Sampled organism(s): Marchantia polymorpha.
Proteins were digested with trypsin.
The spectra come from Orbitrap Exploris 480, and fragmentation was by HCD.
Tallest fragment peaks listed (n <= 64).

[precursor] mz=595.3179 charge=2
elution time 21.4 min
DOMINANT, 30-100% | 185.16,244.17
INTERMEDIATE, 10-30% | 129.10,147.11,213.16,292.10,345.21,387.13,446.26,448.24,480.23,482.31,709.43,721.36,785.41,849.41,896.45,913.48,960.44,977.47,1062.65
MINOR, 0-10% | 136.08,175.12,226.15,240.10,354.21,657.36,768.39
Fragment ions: 147.11 y1, 244.17 y2, 345.21 y3, 446.26 y4, 721.36 y6, 849.41 y7, 977.47 y8, 213.16 b2, 129.10 y1-H2O, 226.15 y2-H2O, 657.36 y6-CH4SO, 785.41 y7-CH4SO, 913.48 y8-CH4SO, 960.44 y8-NH3, 480.23 y8-H2O²⁺, 185.16 a2
Peptide: VIQQM(ox)QTTPK
How sure: 90%
Modifications: oxidation on M5 | Monoisotopic mass: 1188.6173 Da | Error: +3.3 ppm | Share of listed intensity explained: 74% | Cleavages seen: 7 of 9 | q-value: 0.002 | Taxon: Marchantia polymorpha | Residues the ladder does not order: V1-I2, M5-Q6